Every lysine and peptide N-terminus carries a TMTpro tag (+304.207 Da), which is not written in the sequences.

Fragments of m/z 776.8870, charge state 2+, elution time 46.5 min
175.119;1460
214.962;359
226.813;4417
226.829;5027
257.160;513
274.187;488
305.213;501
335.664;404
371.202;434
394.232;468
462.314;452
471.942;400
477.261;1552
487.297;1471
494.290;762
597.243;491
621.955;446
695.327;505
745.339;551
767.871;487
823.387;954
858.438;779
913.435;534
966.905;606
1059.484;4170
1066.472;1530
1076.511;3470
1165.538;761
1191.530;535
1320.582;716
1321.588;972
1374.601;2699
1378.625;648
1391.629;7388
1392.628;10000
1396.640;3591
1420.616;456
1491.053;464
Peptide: GDW(+31.99)QNEVNVR [highly likely]
Elemental formula: C59[13C]7H102N18[15N]2O23 | Theoretical neutral mass: 1551.7602 Da | Precursor mass error: -0.5 ppm | Matched intensity: 32% | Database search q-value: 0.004 | Order not fixed by the main ion series: N5-E6
Ions assigned:
ion	m/z
y1	175.12
y2-NH3	257.16
y2	274.19
cleaved tag	305.21
y3-NH3	371.20
b2	477.26
y4	487.30
b3	695.33
p-H2O(2+)	767.87
b4	823.39
y7	858.44
y8-NH3	1059.48
b6	1066.47
y8	1076.51
b7	1165.54
y9	1191.53

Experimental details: Cleaved with trypsin. Instrument for these spectra: Orbitrap Fusion Lumos.